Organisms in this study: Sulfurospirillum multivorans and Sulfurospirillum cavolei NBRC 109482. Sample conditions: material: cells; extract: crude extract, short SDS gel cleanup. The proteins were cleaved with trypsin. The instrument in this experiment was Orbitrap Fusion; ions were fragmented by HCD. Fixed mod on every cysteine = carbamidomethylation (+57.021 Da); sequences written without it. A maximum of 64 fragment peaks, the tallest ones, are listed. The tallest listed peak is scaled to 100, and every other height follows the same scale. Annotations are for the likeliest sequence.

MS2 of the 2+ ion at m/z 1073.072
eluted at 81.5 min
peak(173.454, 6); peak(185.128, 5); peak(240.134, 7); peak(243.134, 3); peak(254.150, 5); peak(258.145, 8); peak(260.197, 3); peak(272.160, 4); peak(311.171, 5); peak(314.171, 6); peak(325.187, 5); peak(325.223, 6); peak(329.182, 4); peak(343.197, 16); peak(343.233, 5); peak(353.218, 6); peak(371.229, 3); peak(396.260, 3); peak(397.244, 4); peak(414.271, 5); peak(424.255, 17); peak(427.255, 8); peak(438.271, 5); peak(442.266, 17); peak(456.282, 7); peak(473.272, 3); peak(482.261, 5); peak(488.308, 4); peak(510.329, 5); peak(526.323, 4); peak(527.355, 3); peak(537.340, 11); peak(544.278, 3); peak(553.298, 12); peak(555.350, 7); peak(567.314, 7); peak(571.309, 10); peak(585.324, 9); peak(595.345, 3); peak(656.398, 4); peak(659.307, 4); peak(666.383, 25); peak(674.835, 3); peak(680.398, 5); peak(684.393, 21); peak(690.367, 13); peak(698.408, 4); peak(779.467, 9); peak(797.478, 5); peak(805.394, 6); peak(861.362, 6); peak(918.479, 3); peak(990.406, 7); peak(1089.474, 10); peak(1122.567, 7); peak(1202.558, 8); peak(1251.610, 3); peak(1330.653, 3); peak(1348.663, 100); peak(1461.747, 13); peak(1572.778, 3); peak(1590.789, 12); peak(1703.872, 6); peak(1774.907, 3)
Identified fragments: 185.128 internal IA, 240.134 b3-18, 243.134 internal IE, 254.150 internal GTI-18, 258.145 b3, 260.197 y2, 272.160 internal GTI, 314.171 internal AIE, 343.197 internal GTIA, 343.233 a4, 353.218 b4-18, 371.229 b4, 414.271 a5, 424.255 b5-18, 427.255 internal IAIE, 442.266 b5, 488.308 y4, 527.355 a6, 537.340 b6-18, 544.278 internal PEGFI, 555.350 b6, 585.324 y5-18, 656.398 a7, 659.307 internal PEGFID, 666.383 b7-18, 674.835 y12^2+, 684.393 b7, 690.367 y6, 779.467 b8-18, 797.478 b8, 805.394 y7, 918.479 y8, 1122.567 y10, 1251.610 y11, 1330.653 y12-18, 1348.663 y12, 1461.747 y13, 1572.778 y14-18, 1590.789 y14, 1703.872 y15, 1774.907 y16
Best candidate: VGTIAIEIPEGFIDSDEVIK
Estimated confidence: confident
Elemental formula: C97H157N21O33
Intensity explained: 75%
Backbone bonds with an ion: 13 of 19
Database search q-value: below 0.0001
Source protein: Outer membrane protein assembly factor BamA (SMUL_0310, A0AA86E1C2)
Residues: 263-282
Species: Sulfurospirillum multivorans
Order taken from the database: V1-T3, G11-F12, S15-D16, E17-V18, I19-K20